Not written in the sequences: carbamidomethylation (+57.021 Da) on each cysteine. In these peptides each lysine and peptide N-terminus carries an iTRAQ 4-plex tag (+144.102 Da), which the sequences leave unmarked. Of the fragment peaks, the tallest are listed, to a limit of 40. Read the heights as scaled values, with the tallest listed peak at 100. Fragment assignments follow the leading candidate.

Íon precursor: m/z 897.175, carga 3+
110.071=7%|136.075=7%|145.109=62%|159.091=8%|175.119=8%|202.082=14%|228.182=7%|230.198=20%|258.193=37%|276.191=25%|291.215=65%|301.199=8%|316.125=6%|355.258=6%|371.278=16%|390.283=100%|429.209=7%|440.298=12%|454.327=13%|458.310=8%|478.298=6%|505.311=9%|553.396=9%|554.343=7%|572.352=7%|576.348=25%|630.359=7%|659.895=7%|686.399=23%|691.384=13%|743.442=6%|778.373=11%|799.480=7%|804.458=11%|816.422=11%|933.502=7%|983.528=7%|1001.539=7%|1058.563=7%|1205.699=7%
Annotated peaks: 145.109 is whole tag; 202.082 is int(SN); 230.198 is a(1); 258.193 is b(1); 291.215 is y(1); 316.125 is int(SNN); 371.278 is b(2); 390.283 is y(2); 429.209 is int(ISNN); 440.298 is b(3)-H2O; 458.310 is b(3); 505.311 is y(3); 554.343 is b(4)-H2O; 572.352 is b(4); 576.348 is y(4); 630.359 is int(KEID); 659.895 is y(9)²⁺; 686.399 is b(5); 799.480 is b(6); 804.458 is y(6); 933.502 is y(7); 983.528 is b(8)-NH3; 1205.699 is y(8)
Peptide: IISNNLSNIEELKEIDADVK 90%
PTMs: only the fixed ones | Elemental formula: C109[13C]9H201N28[15N]3O39 | Monoisotopic mass: 2688.4911 Da | Intensity explained: 75% | Protein: Pyruvate dehydrogenase E1 component subunit alpha, testis-specific form, mitochondrial (Pdha2, P35487) | Protein positions: 325-344 | Protein's organism: Mus musculus | Precursor neutral mass: 2688.503 Da

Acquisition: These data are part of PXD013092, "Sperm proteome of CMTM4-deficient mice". Species: Mus musculus. Experimental condition: material: sperm; itraq mix: Cmtm4 knockout and wild type. enzyme=trypsin. Data were collected on Q Exactive.